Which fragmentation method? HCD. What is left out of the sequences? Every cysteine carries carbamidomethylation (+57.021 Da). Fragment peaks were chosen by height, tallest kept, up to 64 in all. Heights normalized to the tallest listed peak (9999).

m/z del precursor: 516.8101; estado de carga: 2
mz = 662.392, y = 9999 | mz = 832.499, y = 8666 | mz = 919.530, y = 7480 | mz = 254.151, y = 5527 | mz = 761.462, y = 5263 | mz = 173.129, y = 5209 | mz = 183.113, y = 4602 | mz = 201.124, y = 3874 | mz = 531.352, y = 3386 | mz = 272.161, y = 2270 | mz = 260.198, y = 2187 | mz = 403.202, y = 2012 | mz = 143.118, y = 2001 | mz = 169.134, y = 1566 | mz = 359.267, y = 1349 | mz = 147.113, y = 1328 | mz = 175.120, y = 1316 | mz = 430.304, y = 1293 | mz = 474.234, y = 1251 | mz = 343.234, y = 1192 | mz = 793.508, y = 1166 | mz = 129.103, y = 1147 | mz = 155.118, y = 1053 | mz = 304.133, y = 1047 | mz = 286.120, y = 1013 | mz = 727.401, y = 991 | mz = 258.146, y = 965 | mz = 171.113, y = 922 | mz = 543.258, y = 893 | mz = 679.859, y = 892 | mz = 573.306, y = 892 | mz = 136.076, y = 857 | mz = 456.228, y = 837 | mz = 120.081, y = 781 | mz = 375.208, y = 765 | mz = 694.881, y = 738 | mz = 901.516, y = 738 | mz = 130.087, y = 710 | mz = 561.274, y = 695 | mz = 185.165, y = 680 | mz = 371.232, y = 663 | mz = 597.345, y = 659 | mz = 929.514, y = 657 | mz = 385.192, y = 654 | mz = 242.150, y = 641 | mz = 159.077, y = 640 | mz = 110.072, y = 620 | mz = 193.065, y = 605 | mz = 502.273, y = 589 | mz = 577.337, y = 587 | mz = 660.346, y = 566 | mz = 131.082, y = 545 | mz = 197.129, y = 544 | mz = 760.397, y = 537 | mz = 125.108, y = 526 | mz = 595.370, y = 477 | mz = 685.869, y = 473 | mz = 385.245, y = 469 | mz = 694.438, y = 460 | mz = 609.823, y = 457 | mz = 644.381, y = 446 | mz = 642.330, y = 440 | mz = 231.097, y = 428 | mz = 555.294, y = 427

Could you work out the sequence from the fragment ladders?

In neutral form, the 2+ precursor at m/z 516.8101 has a mass of 1031.606 Da.

Series: y; read from: C-terminus; start: water plus a proton (19.018):
y1 147.113: +128.095 = K
y2 260.198: +113.085 = L/I
y3 359.267: +99.069 = V
y4 430.304: +71.037 = A
y5 531.352: +101.048 = T
y6 662.392: +131.040 = M
y7 761.462: +99.070 = V
y8 832.499: +71.037 = A
y9 919.530: +87.031 = S
From the final y ion to the whole peptide (MH+): 113.08 = L/I

b series, read from the N-terminus, beginning at a proton (1.007):
b2 201.124: +200.117 = a gap that may be L/I + S, or T + V (this step gives no order)
b3 272.161: +71.037 = A
b4 371.232: +99.071 = V
b5 502.273: +131.041 = M

The peptide that matches is LSAVMTAVLK, with a calculated mass of 1031.605 Da. Telling L from I takes more than these masses.

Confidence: 99%
Peak labels: y1 at 147.113, y2 at 260.198, y3 at 359.267, y4 at 430.304, y5 at 531.352, y6 at 662.392, y7 at 761.462, y8 at 832.499, y9 at 919.530, b2 at 201.124, b3 at 272.161, b4 at 371.232, b5 at 502.273, y1-H2O at 129.103, y1-NH3 at 130.087, y6-H2O at 644.381, y9-H2O at 901.516, b2-H2O at 183.113, b3-H2O at 254.151, a2 at 173.129, a4 at 343.234, internal-SA-CO at 131.082, internal-AV-CO at 143.118, internal-SA at 159.077, internal-AV at 171.113, internal-SAV at 258.146, internal-MTA-H2O at 286.120, internal-MTA at 304.133, internal-TAVL at 385.245, internal-AVMT at 403.202